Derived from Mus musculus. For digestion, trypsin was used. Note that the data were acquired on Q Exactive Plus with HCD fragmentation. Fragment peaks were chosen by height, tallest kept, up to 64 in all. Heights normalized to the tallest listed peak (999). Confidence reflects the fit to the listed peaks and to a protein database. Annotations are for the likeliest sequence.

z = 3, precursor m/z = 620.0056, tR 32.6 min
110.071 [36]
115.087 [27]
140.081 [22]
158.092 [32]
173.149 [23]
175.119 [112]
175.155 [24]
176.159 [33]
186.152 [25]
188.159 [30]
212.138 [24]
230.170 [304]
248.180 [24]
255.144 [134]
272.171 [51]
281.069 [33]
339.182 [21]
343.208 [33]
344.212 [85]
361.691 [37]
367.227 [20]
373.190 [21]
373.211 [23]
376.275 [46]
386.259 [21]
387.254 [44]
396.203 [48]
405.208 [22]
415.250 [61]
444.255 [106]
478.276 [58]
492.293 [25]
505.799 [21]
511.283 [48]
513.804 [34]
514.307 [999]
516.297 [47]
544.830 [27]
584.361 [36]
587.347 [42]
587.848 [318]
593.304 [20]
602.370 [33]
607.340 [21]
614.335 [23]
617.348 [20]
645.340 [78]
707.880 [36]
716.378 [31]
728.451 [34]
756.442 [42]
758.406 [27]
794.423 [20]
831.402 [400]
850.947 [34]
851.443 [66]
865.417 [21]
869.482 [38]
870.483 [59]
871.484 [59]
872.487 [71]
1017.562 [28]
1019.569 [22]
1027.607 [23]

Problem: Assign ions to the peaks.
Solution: 175.119 (y1), 272.171 (y2), 343.208 (y3), 444.255 (y4), 1027.607 (y7), 514.307 (y7^2), 607.340 (y9^2), 344.212 (b1), 415.250 (b2), 516.297 (b3), 645.340 (b4), 716.378 (b5), 831.402 (b6), 707.880 (b9^2), 758.406 (b10^2), 158.092 (y1-NH3), 255.144 (y2-NH3), 505.799 (y7-NH3^2), 387.254 (a2), 617.348 (a4), 614.335 (prec-NH3^3), 584.361 (internal PK(tmt)E), 756.442 (internal PK(tmt)ETA), 230.170 (cleaved tag)

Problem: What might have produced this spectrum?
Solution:
1. (tmt)-NATEADPK(tmt)ETAPR - 99%

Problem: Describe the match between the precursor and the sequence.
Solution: The mass error is -2.6 ppm, as the calculated m/z is 620.0072.

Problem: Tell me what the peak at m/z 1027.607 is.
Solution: m/z: 1027.607 | Ion: y7 | Description: the last 7 residues (PKETAPR), charge 1+